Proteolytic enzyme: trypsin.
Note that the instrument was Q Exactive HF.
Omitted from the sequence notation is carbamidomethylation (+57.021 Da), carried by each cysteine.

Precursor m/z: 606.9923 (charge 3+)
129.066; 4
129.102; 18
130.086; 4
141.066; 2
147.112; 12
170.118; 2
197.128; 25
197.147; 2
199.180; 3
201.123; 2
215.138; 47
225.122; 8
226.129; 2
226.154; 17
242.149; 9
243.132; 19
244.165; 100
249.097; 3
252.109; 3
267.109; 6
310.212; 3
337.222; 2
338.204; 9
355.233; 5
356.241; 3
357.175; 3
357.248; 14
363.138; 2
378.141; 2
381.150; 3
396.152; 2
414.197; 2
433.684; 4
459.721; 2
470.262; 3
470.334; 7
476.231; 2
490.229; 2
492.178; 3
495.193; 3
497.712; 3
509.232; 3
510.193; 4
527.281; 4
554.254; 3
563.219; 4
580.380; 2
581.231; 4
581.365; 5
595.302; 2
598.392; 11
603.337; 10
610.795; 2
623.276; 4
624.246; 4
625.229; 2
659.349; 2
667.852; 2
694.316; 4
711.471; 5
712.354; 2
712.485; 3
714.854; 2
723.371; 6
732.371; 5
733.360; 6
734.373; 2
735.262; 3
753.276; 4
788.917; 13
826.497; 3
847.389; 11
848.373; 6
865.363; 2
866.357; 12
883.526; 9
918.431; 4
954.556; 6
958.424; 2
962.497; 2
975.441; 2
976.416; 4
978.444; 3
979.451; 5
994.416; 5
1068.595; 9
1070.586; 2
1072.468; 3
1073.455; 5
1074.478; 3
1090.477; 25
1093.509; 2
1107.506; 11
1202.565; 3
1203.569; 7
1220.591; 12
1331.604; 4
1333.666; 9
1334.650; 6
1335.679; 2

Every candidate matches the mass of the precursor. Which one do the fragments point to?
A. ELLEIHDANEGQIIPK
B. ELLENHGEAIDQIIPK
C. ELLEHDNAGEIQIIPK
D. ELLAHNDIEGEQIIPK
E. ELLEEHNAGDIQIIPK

Candidate E, ELLEEHNAGDIQIIPK.

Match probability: 99%
Peaks accounted for: y1 = 147.112; y2 = 244.165; y3 = 357.248; y4 = 470.334; y5 = 598.392; y6 = 711.471; y6++ = 356.241; y7 = 826.497; y8 = 883.526; y9 = 954.556; y10 = 1068.595; y11++ = 603.337; y12++ = 667.852; y13++ = 732.371; y14++ = 788.917; b2 = 243.132; y1-H2O = 129.102; y1-NH3 = 130.086; y2-H2O = 226.154; y5-NH3 = 581.365; y12-NH3++ = 659.349; y13-H2O++ = 723.371; b2-H2O = 225.122; b3-H2O = 338.204; b7-H2O = 847.389; b7-NH3 = 848.373; b8-H2O = 918.431; b8-H2O++ = 459.721; b9-H2O = 975.441; b10-H2O = 1090.477; b11-H2O = 1203.569; b12-H2O = 1331.604; a2 = 215.138; internal AG = 129.066; internal IQ = 242.149; internal EH-H2O = 249.097; internal HN = 252.109; internal EH = 267.109; internal IQI = 355.233; internal DIQ = 357.175; internal EHN-H2O = 363.138; internal EEH-H2O = 378.141; internal EHN = 381.150; internal EEH = 396.152; internal GDIQ = 414.197; internal DIQI = 470.262; internal LEEH = 509.232; internal EEHN = 510.193; b2-H2O 13C = 226.129